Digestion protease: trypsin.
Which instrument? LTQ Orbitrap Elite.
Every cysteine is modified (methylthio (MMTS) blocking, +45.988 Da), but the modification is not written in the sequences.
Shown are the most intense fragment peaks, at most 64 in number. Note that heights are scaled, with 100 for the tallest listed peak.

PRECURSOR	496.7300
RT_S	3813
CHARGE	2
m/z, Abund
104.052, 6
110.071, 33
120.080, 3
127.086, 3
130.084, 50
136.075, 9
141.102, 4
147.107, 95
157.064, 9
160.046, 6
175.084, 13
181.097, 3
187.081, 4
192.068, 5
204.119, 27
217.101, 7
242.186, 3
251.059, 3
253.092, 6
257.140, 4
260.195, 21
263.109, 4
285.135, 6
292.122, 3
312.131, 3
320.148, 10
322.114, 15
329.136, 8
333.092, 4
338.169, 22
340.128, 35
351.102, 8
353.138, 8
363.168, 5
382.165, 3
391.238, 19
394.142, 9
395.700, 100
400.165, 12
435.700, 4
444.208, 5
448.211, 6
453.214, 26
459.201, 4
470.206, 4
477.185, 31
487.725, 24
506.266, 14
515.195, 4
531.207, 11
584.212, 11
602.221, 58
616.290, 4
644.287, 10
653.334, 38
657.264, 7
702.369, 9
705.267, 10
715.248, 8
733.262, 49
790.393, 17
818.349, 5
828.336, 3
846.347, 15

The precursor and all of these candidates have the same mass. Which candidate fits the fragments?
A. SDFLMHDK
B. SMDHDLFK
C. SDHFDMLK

The answer is C. b and y ions with a match: 4 for A, 2 for B and 11 for C.

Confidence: very strong, 99%
Fragment ions: 104.052: M immonium | 110.071: H immonium | 120.080: F immonium | 130.084: y1-NH3+ | 242.186: y2-H2O+ | 253.092: DH internal | 257.140: HF-CO internal | 260.195: y2+ | 285.135: HF internal | 312.131: a3+ | 322.114: b3-H2O+ | 340.128: b3+ | 391.238: y3+ | 394.142: FDM internal | 395.700: y6++ | 400.165: DHF internal | 444.208: y7-H2O++ | 453.214: y7++ | 487.725: precursor-H2O++ | 506.266: y4+ | 584.212: b5-H2O+ | 602.221: b5+ | 653.334: y5+ | 705.267: a6+ | 715.248: b6-H2O+ | 733.262: b6+ | 790.393: y6+ | 818.349: a7+ | 828.336: b7-H2O+ | 846.347: b7+